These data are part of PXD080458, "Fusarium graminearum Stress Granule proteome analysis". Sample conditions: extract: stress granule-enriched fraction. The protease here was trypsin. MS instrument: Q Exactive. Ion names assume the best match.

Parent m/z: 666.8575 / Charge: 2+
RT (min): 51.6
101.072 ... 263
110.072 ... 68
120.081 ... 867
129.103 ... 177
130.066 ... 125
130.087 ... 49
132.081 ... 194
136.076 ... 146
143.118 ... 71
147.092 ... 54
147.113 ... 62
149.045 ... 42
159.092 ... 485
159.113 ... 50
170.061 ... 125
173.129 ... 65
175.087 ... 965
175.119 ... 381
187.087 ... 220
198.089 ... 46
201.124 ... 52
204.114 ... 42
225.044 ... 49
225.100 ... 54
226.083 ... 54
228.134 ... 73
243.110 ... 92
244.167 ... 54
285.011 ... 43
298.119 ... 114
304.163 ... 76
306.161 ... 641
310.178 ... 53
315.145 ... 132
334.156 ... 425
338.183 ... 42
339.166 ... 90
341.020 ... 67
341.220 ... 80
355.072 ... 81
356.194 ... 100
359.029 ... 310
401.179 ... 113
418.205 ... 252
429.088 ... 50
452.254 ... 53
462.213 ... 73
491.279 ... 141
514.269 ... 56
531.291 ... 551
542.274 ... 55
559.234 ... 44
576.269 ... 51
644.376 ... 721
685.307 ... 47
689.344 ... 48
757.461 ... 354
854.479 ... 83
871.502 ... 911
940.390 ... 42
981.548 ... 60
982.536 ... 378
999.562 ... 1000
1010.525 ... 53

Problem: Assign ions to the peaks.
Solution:
* 175.119 = y1
* 304.163 = y2
* 418.205 = y3
* 531.291 = y4
* 644.376 = y5
* 757.461 = y6
* 871.502 = y7
* 999.562 = y8
* 334.156 = b2
* 462.213 = b3
* 689.344 = b5
* 401.179 = y3-NH3
* 514.269 = y4-NH3
* 854.479 = y7-NH3
* 981.548 = y8-H2O
* 982.536 = y8-NH3
* 491.279 = y8-H2O 2+
* 559.234 = b4-NH3
* 306.161 = a2
* 228.134 = int NL
* 243.110 = int QN
* 315.145 = int WQ
* 341.220 = int NLI
* 356.194 = int QNL
* 542.274 = int WQNL
* 101.072 = immonium Q
* 120.081 = immonium F
* 159.092 = immonium W

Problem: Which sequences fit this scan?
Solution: FWQNLIINER - secure, 99%

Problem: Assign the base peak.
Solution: The peak at m/z 999.562 is y8: the last 8 residues (QNLIINER), charge 1+.

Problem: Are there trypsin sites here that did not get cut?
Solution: There are none.

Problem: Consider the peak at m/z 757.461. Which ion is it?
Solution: m/z 757.461 represents y6, namely the last 6 residues (LIINER), charge 1+.